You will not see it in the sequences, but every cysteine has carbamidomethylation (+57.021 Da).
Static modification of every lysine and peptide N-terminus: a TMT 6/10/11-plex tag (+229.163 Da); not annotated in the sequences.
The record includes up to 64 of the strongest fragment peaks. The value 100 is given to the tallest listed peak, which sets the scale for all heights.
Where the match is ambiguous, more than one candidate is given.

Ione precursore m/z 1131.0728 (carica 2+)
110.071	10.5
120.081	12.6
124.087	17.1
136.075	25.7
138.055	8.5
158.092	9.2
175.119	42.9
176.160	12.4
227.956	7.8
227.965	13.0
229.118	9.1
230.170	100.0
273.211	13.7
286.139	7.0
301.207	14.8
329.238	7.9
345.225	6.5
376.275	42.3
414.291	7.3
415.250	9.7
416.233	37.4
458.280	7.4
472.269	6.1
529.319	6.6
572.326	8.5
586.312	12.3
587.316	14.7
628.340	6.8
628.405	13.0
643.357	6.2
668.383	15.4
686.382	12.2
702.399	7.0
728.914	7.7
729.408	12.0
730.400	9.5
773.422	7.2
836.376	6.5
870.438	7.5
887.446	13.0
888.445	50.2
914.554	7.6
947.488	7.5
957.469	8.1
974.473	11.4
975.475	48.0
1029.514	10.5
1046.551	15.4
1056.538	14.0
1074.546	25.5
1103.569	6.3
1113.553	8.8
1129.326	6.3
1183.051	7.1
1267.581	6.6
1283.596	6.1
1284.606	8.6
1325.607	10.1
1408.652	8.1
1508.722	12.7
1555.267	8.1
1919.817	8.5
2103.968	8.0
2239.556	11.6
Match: ADINSAFENLSSDYEK
How sure: confident
Molecular formula: C93[13C]8H155N21[15N]2O35; Calculated mass: 2260.1265 Da; Mass error: +2.0 ppm; Share of listed intensity explained: 32%; Backbone bonds with an ion: 8 of 15; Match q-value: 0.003; Protein: Rootletin, isoform D (Root, Q9VCD1); Location: 593-608; Organism: Drosophila melanogaster; Measured neutral mass: 2260.131 Da; Order not fixed by the main ion series: S5-L10, S12-D13, Y14-E15
Peak assignments: {"y1 +K": 376.275, "y3 +YE": 668.383, "y5 +SD": 870.438, "y6 +S": 957.469, "b1 +A": 301.207, "b2 +D": 416.233, "b3 +I": 529.319, "b4 +N": 643.357, "a1": 273.211, "imm F": 120.081, "imm Y": 136.075, "whole tag": 230.170}

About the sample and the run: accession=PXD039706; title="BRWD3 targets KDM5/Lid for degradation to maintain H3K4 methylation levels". Organism of origin: Drosophila melanogaster. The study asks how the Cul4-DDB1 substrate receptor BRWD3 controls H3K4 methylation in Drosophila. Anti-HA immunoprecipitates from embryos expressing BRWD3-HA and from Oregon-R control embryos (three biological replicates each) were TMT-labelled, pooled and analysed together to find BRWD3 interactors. Sample details: material: embryos; time: 18-24 h after egg laying; extract: anti-HA immunoprecipitation; mixed conditions: BRWD3-HA IP and Oregon-R control IP, 3 replicates each. Protein digestion was performed with trypsin. Fragmentation was carried out by HCD, with Orbitrap Fusion as the instrument.